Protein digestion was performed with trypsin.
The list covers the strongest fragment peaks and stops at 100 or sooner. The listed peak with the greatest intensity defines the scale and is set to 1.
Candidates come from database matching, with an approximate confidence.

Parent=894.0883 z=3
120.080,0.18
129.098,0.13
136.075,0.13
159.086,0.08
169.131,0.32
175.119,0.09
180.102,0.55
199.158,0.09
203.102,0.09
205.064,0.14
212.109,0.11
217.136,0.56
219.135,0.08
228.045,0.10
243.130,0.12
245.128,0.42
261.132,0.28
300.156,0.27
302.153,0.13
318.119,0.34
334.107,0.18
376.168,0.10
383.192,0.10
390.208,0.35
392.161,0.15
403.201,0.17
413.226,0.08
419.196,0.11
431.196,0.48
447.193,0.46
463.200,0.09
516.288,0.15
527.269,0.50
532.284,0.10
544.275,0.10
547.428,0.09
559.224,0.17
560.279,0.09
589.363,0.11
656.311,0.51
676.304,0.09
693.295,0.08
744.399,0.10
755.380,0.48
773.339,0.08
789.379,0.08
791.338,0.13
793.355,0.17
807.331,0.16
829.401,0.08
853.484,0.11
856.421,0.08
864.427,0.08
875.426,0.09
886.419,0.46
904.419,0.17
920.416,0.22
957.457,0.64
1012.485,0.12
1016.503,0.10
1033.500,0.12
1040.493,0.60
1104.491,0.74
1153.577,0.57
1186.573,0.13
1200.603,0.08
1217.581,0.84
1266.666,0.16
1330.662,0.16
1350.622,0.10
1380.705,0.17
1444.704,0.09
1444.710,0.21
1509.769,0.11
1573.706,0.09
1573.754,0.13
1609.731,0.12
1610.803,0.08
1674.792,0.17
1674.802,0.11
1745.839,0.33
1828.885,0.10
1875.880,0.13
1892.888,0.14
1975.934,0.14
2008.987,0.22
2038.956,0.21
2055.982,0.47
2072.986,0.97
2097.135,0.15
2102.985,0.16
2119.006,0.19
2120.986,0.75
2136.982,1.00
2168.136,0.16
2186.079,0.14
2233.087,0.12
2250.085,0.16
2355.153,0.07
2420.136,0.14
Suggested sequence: IMGELPFM[Oxidation]ATENIIM[Oxidation]AMVEHGASR
Estimated probability: 85%
Could also be: IM[Oxidation]GELPFMATENIIM[Oxidation]AMVEHGASR (15%)
Localization is not certain.
Modifications: oxidation on M8 and oxidation on M15
Formula: C114H186N30O36S4
Theoretical neutral mass: 2679.2529 Da
Precursor mass error: -3.7 ppm
Share of listed intensity explained: 55%
Bonds covered: 17 of 23
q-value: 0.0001
Neutral mass: 2679.243 Da
Fragment annotation, taking the likeliest candidate: 2136.98 is y19+ | 2072.99 is y19-CH4SO+ | 1217.58 is y11+ | 1104.49 is y10+ | 957.46 is y9+ | 1040.49 is y10-CH4SO+ | 1153.58 is y11-CH4SO+ | 217.14 is a2+ | 656.31 is y6+ | 527.27 is y5+ | 431.20 is b4+ | 755.38 is y7+ | 886.42 is y8+ | 245.13 is int(PF) | 390.21 is y4+ | 1745.84 is y16+ | 300.16 is int(GEL) | 120.08 is imm F | 1674.79 is y15+ | 403.20 is a4+ | 1380.71 is y13-CH4SO+ | 1266.67 is y12-CH4SO+ | 1330.66 is y12+ | 2250.09 is y20+ | 516.29 is a5+ | 392.16 is int(PFM[Oxidation]) | 2186.08 is y20-CH4SO+ | 1975.93 is y18-CH4SO+ | 1573.75 is y14+ | 302.15 is b3+ | 544.28 is b5+ | 1444.70 is y13+ | 463.20 is int(PFM[Oxidation]A) | 175.12 is y1+ | 1610.80 is y15-CH4SO+ | 693.30 is int(PFM[Oxidation]ATE)